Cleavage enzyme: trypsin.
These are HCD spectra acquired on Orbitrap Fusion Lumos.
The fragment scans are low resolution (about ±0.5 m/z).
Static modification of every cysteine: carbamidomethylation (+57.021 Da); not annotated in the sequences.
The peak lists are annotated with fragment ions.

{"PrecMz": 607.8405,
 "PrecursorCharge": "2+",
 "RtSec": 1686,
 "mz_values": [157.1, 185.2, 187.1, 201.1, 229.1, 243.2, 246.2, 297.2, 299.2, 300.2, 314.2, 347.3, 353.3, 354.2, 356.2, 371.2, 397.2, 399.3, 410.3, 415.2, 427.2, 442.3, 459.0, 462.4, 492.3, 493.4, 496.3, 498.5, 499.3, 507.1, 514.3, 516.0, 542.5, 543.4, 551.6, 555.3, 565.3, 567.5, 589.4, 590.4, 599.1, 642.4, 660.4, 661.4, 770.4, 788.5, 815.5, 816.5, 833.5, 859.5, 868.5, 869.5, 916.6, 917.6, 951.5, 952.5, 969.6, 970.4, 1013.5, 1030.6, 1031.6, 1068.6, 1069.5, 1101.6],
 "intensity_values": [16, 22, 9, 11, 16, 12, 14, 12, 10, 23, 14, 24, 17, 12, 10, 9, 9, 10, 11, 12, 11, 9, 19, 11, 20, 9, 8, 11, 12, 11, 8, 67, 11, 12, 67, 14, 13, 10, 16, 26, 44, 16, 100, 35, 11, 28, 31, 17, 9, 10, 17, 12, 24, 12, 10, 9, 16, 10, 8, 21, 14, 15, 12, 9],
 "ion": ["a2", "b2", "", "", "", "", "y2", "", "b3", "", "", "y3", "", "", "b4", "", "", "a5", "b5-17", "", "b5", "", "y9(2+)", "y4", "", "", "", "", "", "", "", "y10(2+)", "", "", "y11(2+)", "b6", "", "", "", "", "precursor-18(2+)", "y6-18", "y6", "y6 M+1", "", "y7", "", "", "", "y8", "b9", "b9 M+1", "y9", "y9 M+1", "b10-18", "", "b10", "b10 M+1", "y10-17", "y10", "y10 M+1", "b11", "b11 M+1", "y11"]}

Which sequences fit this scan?
LANGAKPTDTVK, secure

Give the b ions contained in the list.
b2, b3, b4, b5, b6, b9, b10 and b11.

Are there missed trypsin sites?
No site was missed.

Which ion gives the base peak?
Peak at m/z 660.4, assigned y6: the last 6 residues (PTDTVK), charge 1+.

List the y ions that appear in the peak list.
y2, y3, y4, y6, y7, y8, y9, y10 and y11.